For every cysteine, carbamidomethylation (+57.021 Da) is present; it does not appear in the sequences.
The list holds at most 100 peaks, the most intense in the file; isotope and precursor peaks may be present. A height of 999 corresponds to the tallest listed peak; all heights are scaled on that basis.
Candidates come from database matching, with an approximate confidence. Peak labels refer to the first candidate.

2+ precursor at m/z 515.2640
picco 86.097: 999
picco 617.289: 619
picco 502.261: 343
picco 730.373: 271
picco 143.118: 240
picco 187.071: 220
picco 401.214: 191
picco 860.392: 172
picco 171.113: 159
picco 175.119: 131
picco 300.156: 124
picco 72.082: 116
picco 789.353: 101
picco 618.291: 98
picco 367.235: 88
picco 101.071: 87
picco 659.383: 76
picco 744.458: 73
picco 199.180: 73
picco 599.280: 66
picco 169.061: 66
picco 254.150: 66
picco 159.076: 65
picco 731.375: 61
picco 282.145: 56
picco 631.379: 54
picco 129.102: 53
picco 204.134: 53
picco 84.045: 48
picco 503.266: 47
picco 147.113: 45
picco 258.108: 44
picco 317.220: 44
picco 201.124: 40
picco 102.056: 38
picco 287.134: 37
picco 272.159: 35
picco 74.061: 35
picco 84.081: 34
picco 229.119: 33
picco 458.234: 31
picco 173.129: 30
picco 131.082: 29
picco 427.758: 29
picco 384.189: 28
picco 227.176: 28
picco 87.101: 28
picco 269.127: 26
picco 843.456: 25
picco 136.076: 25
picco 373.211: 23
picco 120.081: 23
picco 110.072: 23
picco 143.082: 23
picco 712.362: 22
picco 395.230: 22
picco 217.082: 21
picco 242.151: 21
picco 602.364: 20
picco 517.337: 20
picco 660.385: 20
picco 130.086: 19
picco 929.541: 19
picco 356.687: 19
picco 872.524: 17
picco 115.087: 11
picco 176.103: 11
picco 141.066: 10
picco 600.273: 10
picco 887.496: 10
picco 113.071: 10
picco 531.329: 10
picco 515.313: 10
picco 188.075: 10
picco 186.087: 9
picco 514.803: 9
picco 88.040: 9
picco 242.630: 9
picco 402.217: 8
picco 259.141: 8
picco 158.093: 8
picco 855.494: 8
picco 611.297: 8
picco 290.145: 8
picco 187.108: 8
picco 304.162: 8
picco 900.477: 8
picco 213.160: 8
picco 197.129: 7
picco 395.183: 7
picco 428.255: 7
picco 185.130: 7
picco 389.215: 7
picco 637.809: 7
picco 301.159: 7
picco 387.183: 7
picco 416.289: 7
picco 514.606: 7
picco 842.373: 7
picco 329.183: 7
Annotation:
- 175.119: y1
- 304.162: y2
- 401.214: y3
- 502.261: y4
- 617.289: y5
- 730.373: y6
- 843.456: y7
- 900.477: y8
- 187.071: b2
- 300.156: b3
- 158.093: y1-NH3
- 287.134: y2-NH3
- 384.189: y3-NH3
- 242.630: y4-H2O^2
- 599.280: y5-H2O
- 712.362: y6-H2O
- 356.687: y6-H2O^2
- 169.061: b2-H2O
- 282.145: b3-H2O
- 395.230: b4-H2O
- 102.056: a1
- 159.076: a2
- 272.159: a3
- 143.118: internal-GL-CO
- 171.113: internal-GL
- 199.180: internal-LI-CO
- 201.124: internal-ID-CO
- 217.082: internal-DT
- 227.176: internal-LI
- 229.119: internal-ID
- 74.061: T immonium
- 84.045: E-H2O immonium
- 86.097: L/I immonium
- 88.040: D immonium
- 87.101: L/I immonium 13C
- 188.075: b2 13C
- 301.159: b3 13C
- 402.217: y3 13C
- 503.266: y4 13C
- 618.291: y5 13C
- 731.375: y6 13C
Sequence: EGLIDTPER
Estimated probability: 99%
Modifications: none
Calculated monoisotopic mass: 1028.5138 Da
Intensity explained: 72%
Source protein: GTP cyclohydrolase 1 (folE, A0A3G8MC08)
Location: 38-46
Neutral mass: 1028.513 Da
Order not fixed by the main ion series: none
Looks chimeric with: TGQINTVLGK, 2+, precursor 515.80. Ions: y1 147.113, y2 204.134, y3 317.220, y4 416.289, y5 517.337, y6 631.379, y7 744.458, y8 872.524, y9 929.541

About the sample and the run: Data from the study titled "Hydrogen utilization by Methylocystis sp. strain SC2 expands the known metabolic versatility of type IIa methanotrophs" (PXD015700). Sample origin: Methylocystis hydrogenophila. The sample: strain: SC2; material: cells. The digestion used trypsin. Instrument of acquisition: Q Exactive.